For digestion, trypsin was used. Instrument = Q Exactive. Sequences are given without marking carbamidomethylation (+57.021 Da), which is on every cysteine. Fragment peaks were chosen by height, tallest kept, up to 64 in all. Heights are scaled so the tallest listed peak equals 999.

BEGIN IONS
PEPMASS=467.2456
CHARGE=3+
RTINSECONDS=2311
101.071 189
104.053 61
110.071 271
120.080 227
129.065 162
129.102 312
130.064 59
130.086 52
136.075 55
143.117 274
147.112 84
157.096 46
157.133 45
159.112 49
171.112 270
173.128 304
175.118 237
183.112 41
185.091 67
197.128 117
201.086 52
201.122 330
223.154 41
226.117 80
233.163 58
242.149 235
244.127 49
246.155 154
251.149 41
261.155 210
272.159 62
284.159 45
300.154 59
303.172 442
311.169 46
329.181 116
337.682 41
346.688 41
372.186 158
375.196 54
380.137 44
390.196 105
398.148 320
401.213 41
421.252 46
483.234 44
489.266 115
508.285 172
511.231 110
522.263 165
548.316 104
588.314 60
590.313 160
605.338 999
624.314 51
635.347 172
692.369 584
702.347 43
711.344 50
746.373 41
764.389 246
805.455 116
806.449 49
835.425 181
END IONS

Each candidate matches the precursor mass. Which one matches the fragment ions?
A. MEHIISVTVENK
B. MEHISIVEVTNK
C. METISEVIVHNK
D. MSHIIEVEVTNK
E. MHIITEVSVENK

Candidate A.

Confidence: very high
Annotation: M immonium = 104.053, H immonium = 110.071, y1-H2O = 129.102, y1-NH3 = 130.086, y1 = 147.112, y2-NH3 = 244.127, y2 = 261.155, y3-H2O = 372.186, b3-H2O = 380.137, y3 = 390.196, b3 = 398.148, a4 = 483.234, y4 = 489.266, b4 = 511.231, y5 = 590.313, b5 = 624.314, b6 = 711.344
Likely interfering peptide: VAELFEAR/2 at m/z 467.75, with b2 = 171.112, y1 = 175.118, y2 = 246.155, b3 = 300.154, y3 = 375.196, y4 = 522.263, y5 = 635.347, y6 = 764.389, y7 = 835.425